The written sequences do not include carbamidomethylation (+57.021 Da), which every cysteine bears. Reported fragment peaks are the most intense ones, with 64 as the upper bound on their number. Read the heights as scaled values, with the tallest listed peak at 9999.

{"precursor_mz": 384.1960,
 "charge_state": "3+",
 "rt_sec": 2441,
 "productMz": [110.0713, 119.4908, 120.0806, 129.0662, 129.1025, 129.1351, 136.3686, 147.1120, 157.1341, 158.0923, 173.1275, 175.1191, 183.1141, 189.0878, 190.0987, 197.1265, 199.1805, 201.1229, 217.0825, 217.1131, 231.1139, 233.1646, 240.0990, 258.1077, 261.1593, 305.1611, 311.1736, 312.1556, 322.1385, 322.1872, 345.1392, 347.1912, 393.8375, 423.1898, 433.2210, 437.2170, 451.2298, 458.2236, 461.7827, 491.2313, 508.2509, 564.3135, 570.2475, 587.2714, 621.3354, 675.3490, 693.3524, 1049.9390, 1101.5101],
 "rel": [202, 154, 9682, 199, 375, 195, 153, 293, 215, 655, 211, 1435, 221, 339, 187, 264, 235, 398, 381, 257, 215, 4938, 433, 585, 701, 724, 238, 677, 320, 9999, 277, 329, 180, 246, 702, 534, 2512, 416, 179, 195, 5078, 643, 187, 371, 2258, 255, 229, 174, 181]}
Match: LSEQELEFR
Certainty: 0.99
Also possible: none in contention
Modified residues: none
Theoretical neutral mass: 1149.5666 Da
Cleavages seen: 6 of 8
Protein match: MICOS complex subunit Mic60 (Immt, Q8CAQ8)
Organism: Mus musculus
Neutral mass: 1149.566 Da
Assignments: F immonium 120.0806, y1-NH3 158.0923, a2 173.1275, y1 175.1191, b2-H2O 183.1141, SE-CO internal 189.0878, b2 201.1229, SE internal 217.0825, y3-H2O²⁺ 217.1131, EQ-H2O internal 240.0990, EQ internal 258.1077, y2-NH3 305.1611, b3-H2O 312.1556, y2 322.1872, SEQ internal 345.1392, y3-H2O 433.2210, y3 451.2298, b4 458.2236, y4 564.3135, b5 587.2714, y5-H2O 675.3490, y5 693.3524

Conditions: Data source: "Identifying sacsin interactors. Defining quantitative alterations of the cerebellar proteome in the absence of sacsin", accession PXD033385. Species listed for the study: Homo sapiens and Mus musculus. Sample conditions: strain: C57BL/6; material: cerebellum; genotype: wild type; extract: whole tissue lysate (8 M urea); method: Orbitrap Exploris 480. Enzyme: trypsin. MS/MS fragmentation: HCD.